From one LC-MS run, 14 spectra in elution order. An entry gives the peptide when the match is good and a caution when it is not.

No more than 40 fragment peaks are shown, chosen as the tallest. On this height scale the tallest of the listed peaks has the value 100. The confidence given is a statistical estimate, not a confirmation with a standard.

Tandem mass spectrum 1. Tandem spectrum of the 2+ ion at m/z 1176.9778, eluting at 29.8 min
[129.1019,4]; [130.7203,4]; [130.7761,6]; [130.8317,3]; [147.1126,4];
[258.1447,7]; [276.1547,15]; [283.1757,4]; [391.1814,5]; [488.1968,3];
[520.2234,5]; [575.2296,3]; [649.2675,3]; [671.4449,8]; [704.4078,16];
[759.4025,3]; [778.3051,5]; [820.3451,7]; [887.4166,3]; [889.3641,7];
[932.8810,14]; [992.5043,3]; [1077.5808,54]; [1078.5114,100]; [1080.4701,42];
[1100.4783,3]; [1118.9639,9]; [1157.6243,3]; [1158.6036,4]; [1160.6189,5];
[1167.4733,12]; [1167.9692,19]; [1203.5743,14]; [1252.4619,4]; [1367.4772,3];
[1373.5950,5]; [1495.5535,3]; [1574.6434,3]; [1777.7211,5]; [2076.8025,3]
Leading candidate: N[Deamidated]GSLDSPGKQDTEEDEEEDEK at M+1
Probability correct: 90%
Ion assignments: y1-18 = 129.1019, y1 = 147.1126, y2-18 = 258.1447, y2 = 276.1547, internal-PGK = 283.1757, y3 = 391.1814, b5 = 488.1968, y4 = 520.2234, b6 = 575.2296, y5 = 649.2675, y6 = 778.3051, y15^2+ = 889.3641, y16^2+ = 932.8810, b11 = 1100.4783, y20^2+ = 1118.9639, parent-18^2+ = 1167.4733, parent-17^2+ = 1167.9692, y10 = 1252.4619, y12 = 1495.5535, b15 = 1574.6434, y15 = 1777.7211, b19 = 2076.8025

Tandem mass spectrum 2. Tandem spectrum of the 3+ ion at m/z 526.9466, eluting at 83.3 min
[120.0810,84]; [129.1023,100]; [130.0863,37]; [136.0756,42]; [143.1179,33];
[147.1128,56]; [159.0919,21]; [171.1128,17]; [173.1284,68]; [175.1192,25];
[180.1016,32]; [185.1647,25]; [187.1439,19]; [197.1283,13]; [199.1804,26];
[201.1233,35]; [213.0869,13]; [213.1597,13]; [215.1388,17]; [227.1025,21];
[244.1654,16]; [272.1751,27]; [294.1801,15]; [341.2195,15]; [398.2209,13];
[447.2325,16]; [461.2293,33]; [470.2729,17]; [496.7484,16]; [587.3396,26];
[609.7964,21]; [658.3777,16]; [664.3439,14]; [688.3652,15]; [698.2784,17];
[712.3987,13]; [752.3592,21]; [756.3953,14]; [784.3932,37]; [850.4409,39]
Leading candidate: unknown

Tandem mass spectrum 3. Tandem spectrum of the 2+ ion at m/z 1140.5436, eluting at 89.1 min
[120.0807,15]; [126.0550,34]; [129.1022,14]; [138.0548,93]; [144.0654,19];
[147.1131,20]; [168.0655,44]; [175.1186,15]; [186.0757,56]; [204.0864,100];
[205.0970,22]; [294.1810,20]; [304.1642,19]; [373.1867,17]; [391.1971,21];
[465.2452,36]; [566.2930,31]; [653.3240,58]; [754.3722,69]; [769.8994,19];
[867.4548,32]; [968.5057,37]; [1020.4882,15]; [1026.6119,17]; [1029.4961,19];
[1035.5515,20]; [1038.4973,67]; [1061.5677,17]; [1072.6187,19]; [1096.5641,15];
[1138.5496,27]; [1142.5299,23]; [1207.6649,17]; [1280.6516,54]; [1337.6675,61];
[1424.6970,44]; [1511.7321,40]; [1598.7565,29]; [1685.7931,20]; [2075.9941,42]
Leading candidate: FGVSSSSSGPSQTLTSTGNFKFG
Probability correct: 60%
Ion assignments: imm. F = 120.0807, b2 = 205.0970, b3 = 304.1642, b4-18 = 373.1867, b4 = 391.1971, b21-18^2+ = 1020.4882, b21^2+ = 1029.4961, y21^2+ = 1038.4973, y21 = 2075.9941

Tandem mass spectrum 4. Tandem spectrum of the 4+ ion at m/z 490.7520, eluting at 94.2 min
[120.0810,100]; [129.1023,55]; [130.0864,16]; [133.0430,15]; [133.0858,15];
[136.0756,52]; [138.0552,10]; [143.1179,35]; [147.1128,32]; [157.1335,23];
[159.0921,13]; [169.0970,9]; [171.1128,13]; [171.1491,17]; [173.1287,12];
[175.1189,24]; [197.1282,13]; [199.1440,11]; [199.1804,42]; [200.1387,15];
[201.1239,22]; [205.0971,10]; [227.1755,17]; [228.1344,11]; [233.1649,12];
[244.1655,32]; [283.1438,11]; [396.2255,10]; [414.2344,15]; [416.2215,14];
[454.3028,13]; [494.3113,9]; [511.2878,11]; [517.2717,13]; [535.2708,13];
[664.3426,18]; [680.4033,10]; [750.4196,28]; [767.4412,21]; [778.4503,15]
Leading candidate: DGKLPFC[Carbamidomethyl]AM[Oxidation]GVSSVIHPK at M+1
Probability correct: 90%
Ion assignments: imm. F = 120.0810, y1-18 = 129.1023, y1-17 = 130.0864, imm. C(cam) = 133.0430, y1 = 147.1128, y2 = 244.1655, b3-18 = 283.1438, b4-18 = 396.2255, b4 = 414.2344, y4 = 494.3113, b5 = 511.2878, y6 = 680.4033, y7-17 = 750.4196, y7 = 767.4412

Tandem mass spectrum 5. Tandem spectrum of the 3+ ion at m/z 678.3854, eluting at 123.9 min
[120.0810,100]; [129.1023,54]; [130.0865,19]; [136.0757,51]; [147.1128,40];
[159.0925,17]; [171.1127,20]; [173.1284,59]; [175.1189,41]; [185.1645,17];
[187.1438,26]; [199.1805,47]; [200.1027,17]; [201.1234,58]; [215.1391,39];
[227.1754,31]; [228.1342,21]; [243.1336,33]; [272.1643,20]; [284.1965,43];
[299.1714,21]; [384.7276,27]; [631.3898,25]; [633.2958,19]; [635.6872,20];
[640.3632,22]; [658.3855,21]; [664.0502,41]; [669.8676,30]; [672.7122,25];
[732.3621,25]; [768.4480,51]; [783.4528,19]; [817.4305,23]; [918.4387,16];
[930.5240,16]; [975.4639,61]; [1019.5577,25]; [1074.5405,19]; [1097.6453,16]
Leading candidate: [Carbamyl]-APIRPDIVNFVHTNLRK
Probability correct: 35%
Ion assignments: imm. F = 120.0810, y1-18 = 129.1023, y1-17 = 130.0865, y1 = 147.1128, y6^2+ = 384.7276, y5 = 631.3898, parent-17^3+ = 672.7122, y6 = 768.4480, b9 = 1019.5577

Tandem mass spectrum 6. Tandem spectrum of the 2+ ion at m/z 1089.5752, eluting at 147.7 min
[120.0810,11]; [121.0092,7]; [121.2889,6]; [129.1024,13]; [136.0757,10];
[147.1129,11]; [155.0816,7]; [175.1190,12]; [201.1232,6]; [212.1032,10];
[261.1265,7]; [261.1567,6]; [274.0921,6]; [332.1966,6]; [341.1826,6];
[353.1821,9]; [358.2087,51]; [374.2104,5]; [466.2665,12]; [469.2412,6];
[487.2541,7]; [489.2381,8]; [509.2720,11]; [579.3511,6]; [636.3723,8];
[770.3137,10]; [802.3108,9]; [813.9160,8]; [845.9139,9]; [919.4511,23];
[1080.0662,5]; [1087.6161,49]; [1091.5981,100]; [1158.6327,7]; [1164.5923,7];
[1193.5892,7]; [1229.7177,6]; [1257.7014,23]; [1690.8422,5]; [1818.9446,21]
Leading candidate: FRLPPGEYVVVPSTFEPNK at M+2
Probability correct: 90%
Ion assignments: imm. F = 120.0810, y1-18 = 129.1024, imm. Y = 136.0757, y1 = 147.1129, y2 = 261.1567, y3-17 = 341.1826, y3 = 358.2087, y4-18 = 469.2412, y4 = 487.2541, y8 = 919.4511, parent-17^2+ = 1080.0662, b10 = 1158.6327, b11 = 1257.7014, b16 = 1818.9446

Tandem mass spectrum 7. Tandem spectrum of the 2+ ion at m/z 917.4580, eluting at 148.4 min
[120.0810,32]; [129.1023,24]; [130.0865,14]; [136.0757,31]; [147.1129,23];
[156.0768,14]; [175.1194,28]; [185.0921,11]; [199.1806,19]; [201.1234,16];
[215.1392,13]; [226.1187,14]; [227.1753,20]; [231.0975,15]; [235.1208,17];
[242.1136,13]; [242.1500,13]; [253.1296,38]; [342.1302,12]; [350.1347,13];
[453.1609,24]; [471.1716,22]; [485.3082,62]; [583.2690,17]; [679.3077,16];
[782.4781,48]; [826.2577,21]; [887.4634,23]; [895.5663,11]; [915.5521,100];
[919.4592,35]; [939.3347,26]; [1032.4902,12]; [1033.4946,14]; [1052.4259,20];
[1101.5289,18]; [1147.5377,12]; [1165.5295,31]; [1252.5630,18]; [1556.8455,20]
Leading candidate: C[Pyro-carbamidomethyl]HEC[Carbamidomethyl]QQLLPSIPQLK
Probability correct: 35%
Ion assignments: y1-18 = 129.1023, y1-17 = 130.0865, y1 = 147.1129, y4 = 485.3082, y7 = 782.4781, b6 = 826.2577, y8 = 895.5663, b7 = 939.3347, b8 = 1052.4259

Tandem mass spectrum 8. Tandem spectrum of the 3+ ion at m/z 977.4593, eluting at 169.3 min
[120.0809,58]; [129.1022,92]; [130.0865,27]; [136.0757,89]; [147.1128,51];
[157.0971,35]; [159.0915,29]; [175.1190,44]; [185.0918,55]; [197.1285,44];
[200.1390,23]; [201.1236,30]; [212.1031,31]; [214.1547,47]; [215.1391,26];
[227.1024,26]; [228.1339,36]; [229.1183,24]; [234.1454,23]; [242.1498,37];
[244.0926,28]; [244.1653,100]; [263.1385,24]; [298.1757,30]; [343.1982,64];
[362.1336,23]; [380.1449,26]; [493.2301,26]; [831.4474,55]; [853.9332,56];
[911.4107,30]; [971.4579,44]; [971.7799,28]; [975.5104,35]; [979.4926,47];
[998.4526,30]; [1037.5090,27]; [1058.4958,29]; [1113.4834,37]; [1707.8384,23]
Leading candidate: QLENSLNEFGEKWELN[Deamidated]SGDGAFYGPK
Probability correct: 55%
Ion assignments: imm. F = 120.0809, y1-18 = 129.1022, y1-17 = 130.0865, imm. Y = 136.0757, y1 = 147.1128, imm. W = 159.0915, internal-LN-28 = 200.1390, internal-SL = 201.1236, a2 = 214.1547, internal-LN = 228.1339, internal-LN[Deamidated] = 229.1183, b2 = 242.1498, internal-EN = 244.0926, y2 = 244.1653, a3 = 343.1982, parent-18^3+ = 971.4579, parent-17^3+ = 971.7799, y10 = 998.4526, y11 = 1113.4834

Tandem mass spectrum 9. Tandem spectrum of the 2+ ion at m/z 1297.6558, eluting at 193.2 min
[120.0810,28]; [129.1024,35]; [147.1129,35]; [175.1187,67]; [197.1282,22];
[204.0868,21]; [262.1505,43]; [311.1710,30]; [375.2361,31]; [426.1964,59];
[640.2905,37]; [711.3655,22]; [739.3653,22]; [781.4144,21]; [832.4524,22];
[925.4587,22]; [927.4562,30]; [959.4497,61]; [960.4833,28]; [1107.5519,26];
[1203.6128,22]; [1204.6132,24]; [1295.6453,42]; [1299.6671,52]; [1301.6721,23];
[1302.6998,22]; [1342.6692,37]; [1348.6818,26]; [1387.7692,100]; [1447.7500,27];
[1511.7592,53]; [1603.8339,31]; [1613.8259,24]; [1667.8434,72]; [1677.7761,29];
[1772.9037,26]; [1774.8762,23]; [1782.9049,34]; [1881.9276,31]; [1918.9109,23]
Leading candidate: VSPVNDVDVGVYQLM[Oxidation]QSEQLLSR at M+2
Probability correct: 90%
Ion assignments: y1 = 175.1187, y2 = 262.1505, internal-PVN = 311.1710, y3 = 375.2361, internal-PVND = 426.1964, internal-PVNDVD = 640.2905, b7 = 711.3655, y7 = 832.4524, b9 = 925.4587, y9 = 1107.5519, y21^2+ = 1203.6128, y11 = 1348.6818, y12-64 = 1447.7500, y12 = 1511.7592, y14-64 = 1603.8339, y14 = 1667.8434, y16 = 1881.9276

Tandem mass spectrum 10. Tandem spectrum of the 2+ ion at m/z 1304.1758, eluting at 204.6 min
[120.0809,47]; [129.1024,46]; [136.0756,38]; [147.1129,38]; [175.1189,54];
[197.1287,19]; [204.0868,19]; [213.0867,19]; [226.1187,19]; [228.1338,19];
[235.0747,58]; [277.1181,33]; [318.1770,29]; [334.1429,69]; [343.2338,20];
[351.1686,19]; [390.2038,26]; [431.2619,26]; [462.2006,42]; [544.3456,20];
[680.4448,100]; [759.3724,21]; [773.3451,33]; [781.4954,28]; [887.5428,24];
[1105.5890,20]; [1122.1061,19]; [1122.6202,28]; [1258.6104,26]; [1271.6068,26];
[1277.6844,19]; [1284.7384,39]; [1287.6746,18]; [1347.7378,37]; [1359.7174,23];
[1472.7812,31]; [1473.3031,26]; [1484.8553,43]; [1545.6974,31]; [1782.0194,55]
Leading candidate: EFIYYADVKEPESFPFVILGNK at M+2
Probability correct: 90%
Ion assignments: imm. F = 120.0809, y1-18 = 129.1024, imm. Y = 136.0756, y1 = 147.1129, b2 = 277.1181, y3 = 318.1770, b3 = 390.2038, y4 = 431.2619, y5 = 544.3456, y8 = 887.5428, b10 = 1258.6104, y12 = 1347.7378

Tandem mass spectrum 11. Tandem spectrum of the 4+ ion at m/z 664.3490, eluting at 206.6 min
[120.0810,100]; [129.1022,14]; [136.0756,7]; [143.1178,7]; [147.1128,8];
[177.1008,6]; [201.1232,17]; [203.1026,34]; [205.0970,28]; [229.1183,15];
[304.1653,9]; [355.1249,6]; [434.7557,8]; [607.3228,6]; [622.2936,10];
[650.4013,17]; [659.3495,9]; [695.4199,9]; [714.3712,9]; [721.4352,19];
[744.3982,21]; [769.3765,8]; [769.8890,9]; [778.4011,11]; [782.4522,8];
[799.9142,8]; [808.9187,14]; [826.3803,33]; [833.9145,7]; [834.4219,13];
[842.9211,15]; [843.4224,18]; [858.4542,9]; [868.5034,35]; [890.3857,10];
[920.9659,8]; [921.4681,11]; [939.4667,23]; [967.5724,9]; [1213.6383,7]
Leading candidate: [Carbamyl]-VIHDNFGIVEGLM[Oxidation]TTVHAITATQK
Probability correct: 30%
Ion assignments: imm. F = 120.0810, y1-18 = 129.1022, y1 = 147.1128, internal-FG-28 = 177.1008, internal-TV = 201.1232, internal-TT = 203.1026, internal-FG = 205.0970, internal-VE = 229.1183, b5 = 622.2936, y12^2+ = 659.3495, y14^2+ = 744.3982, y15-18^2+ = 799.9142, y15^2+ = 808.9187, b7 = 826.3803, y16^2+ = 858.4542, b8 = 939.4667

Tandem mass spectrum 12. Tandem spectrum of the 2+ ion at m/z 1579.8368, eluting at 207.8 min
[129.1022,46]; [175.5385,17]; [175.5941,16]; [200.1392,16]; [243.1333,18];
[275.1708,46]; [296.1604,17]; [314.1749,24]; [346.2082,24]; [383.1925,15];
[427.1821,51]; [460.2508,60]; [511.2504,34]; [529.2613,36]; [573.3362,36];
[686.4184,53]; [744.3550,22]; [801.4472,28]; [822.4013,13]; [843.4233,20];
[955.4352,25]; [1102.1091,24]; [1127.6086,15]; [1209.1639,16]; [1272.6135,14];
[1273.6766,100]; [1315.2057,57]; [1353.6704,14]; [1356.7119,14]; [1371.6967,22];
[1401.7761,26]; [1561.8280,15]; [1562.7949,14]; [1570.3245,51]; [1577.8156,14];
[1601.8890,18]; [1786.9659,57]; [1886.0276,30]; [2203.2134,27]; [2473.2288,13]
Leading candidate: ELASQPDVDGFLVGGASLKPEFVDIINAKQ at M+1
Probability correct: 99%
Ion assignments: internal-AK = 200.1392, b2 = 243.1333, y2 = 275.1708, b3-18 = 296.1604, b3 = 314.1749, y3 = 346.2082, b4-18 = 383.1925, internal-PDVD = 427.1821, y4 = 460.2508, b5-18 = 511.2504, b5 = 529.2613, y5 = 573.3362, y6 = 686.4184, y7 = 801.4472, b8-18 = 822.4013, b9 = 955.4352, y21^2+ = 1102.1091, y23^2+ = 1209.1639, b12 = 1272.6135, y11 = 1273.6766, y25^2+ = 1315.2057, b13-18 = 1353.6704, y12 = 1401.7761, parent-18^2+ = 1570.3245, y14 = 1601.8890, y17 = 1786.9659, y18 = 1886.0276, y21 = 2203.2134

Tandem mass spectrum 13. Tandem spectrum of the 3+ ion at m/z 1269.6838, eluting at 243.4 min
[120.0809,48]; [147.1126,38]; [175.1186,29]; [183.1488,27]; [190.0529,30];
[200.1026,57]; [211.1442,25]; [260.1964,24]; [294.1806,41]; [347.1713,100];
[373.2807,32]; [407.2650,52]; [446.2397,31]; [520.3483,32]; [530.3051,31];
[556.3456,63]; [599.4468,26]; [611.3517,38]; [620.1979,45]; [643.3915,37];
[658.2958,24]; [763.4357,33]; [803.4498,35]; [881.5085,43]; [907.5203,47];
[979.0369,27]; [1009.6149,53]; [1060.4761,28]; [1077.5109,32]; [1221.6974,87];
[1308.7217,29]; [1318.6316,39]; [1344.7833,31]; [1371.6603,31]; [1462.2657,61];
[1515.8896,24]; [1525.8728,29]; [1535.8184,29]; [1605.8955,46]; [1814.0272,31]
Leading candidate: TSIGM[Oxidation]ELITDPSILFLDEPTTGLDSSTANAVLLLLK at M+2
Probability correct: 60%
Ion assignments: imm. F = 120.0809, y1 = 147.1126, y2 = 260.1964, y3 = 373.2807, y5 = 599.4468, y18^2+ = 907.5203, b10 = 1077.5109, y13 = 1344.7833, y18 = 1814.0272

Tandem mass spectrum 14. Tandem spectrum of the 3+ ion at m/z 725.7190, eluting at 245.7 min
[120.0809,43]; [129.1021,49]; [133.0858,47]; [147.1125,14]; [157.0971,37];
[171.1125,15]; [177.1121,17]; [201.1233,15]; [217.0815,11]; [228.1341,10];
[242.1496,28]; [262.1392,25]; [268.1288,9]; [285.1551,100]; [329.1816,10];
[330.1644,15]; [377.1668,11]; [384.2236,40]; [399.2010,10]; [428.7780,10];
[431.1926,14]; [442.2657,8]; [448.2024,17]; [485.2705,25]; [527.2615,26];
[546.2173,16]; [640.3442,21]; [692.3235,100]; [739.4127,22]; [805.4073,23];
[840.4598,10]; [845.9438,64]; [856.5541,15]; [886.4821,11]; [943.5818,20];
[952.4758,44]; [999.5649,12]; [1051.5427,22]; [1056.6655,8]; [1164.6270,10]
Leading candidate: [Carbamyl]-IQVTPPGFQLVFLPFADDK
Probability correct: 90%
Ion assignments: imm. F = 120.0809, a1 = 129.1021, y1 = 147.1125, b1 = 157.0971, internal-VT = 201.1233, internal-QV = 228.1341, internal-QL = 242.1496, y2 = 262.1392, b2-17 = 268.1288, b2 = 285.1551, internal-QVT = 329.1816, y3 = 377.1668, b3 = 384.2236, internal-PPGF = 399.2010, internal-PFAD = 431.1926, y4 = 448.2024, b4 = 485.2705, internal-PPGFQ = 527.2615, internal-PFADD = 546.2173, internal-PPGFQL = 640.3442, y6 = 692.3235, y7 = 805.4073, y15^2+ = 845.9438, y8 = 952.4758, y9 = 1051.5427, y10 = 1164.6270

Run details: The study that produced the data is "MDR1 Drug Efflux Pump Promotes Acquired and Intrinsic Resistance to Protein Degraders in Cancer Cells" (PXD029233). Derived from Homo sapiens. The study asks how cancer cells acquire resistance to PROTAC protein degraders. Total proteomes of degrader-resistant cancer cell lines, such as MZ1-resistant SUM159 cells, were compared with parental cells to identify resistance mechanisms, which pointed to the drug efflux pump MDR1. The sample: strain: SUM159; material: cancer cells; resistance: MZ1-resistant; extract: total proteome. Enzyme: trypsin. Fragmented using HCD.